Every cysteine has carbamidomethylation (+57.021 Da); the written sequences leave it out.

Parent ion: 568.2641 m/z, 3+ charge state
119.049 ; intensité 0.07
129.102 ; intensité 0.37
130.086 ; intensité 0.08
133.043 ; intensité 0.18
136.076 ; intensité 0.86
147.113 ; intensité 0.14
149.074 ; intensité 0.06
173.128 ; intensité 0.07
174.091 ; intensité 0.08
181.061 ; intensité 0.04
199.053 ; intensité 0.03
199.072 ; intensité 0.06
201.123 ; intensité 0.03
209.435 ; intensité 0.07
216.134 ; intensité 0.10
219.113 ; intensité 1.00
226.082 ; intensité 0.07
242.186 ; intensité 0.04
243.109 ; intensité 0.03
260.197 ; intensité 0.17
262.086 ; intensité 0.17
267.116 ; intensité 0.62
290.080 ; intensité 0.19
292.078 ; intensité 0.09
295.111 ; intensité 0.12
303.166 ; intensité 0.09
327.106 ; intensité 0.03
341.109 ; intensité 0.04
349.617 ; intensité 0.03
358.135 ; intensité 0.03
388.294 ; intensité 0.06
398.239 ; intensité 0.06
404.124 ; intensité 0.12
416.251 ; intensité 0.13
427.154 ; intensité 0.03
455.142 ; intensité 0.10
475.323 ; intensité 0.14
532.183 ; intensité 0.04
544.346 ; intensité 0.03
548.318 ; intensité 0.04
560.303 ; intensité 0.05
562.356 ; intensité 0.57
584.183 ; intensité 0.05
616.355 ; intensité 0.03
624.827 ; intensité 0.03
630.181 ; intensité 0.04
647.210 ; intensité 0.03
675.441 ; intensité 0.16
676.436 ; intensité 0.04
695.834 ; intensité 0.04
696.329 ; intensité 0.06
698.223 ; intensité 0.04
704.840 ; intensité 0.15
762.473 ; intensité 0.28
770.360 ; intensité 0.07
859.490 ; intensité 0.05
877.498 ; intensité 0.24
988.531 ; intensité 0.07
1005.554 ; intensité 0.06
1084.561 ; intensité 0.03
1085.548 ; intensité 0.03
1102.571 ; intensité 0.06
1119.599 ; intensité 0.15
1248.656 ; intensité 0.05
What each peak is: 147.113 y1 +K, 260.197 y2 +L, 388.294 y3 +K, 475.323 y4 +S, 562.356 y5 +S, 675.441 y6 +I, 762.473 y7 +S, 877.498 y8 +D, 1005.554 y9 +Q, 1119.599 y10 +N, 560.303 y10²⁺, 624.827 y11²⁺ +E, 704.840 y12²⁺ +C, 770.360 y13²⁺ +M, 295.111 b2 +YM, 455.142 b3 +C, 584.183 b4 +E, 698.223 b5 +N, 129.102 y1-H2O, 130.086 y1-NH3, 242.186 y2-H2O, 544.346 y5-H2O, 859.490 y8-H2O, 988.531 y9-NH3, 1102.571 y10-NH3, 695.834 y12-H2O²⁺, 696.329 y12-NH3²⁺, 267.116 a2, 173.128 internal-SI-CO, 201.123 internal-SI, 216.134 internal-SK, 243.109 internal-NQ, 262.086 internal-CE-CO, 290.080 internal-CE, 292.078 internal-MC, 303.166 internal-SSK, 358.135 internal-NQD, 404.124 internal-CEN, 416.251 internal-ISSK, 532.183 internal-CENQ, 133.043 immonium C(cam), 136.076 immonium Y
Proposed peptide: YMCENQDSISSKLK - 0.99
Calculated monoisotopic mass: 1701.7702 Da
Error: +0.2 ppm
Explained intensity: 76%
Residues whose order the peaks leave open: none

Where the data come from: Organism of origin: Ursus arctos arctos. The sample: material: blood plasma (EDTA); extract: 50K MWCO filter permeate. Digestion enzyme: trypsin. Instrument = Q Exactive HF; fragmentation = HCD.